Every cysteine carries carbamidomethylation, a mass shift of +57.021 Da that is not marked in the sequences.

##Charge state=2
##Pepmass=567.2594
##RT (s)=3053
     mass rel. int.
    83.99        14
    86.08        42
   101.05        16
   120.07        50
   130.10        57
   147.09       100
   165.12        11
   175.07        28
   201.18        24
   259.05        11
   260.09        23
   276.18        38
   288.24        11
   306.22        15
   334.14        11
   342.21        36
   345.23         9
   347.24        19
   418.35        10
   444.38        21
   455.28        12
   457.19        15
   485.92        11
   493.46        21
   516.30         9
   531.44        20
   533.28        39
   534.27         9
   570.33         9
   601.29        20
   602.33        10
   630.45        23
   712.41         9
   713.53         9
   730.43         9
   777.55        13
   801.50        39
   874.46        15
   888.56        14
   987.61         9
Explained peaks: 147.09 -> y1, 130.10 -> y1-NH3, 86.08 -> immonium L/I, 533.28 -> b5, 276.18 -> b2, 260.09 -> y2, 630.45 -> b6, 601.29 -> y5, 347.24 -> b3, 874.46 -> b8, 259.05 -> b2-NH3, 418.35 -> b4, 987.61 -> b9, 534.27 -> b5 M+1, 516.30 -> b5-NH3
Putative IDs:
  FQAADPEDLQ | 0.99
Elemental formula: C49H72N12O19 | Matched intensity: 49% | Cleavages seen: 7 of 9 | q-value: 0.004 | Protein match: Uncharacterized protein (TGME49_222350, S8GJP0) | Protein positions: 401-410 | Protein's organism: Toxoplasma gondii | Order not fixed by the main ion series: F1-Q2, E7-D8

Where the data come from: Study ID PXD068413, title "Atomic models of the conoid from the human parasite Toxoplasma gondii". The sample was sourced from Toxoplasma gondii. Proteins were proteolysed with trypsin. The mass spectrometer used for acquisition was Orbitrap Eclipse. Low-resolution MS/MS; allow 0.5 m/z on fragment masses.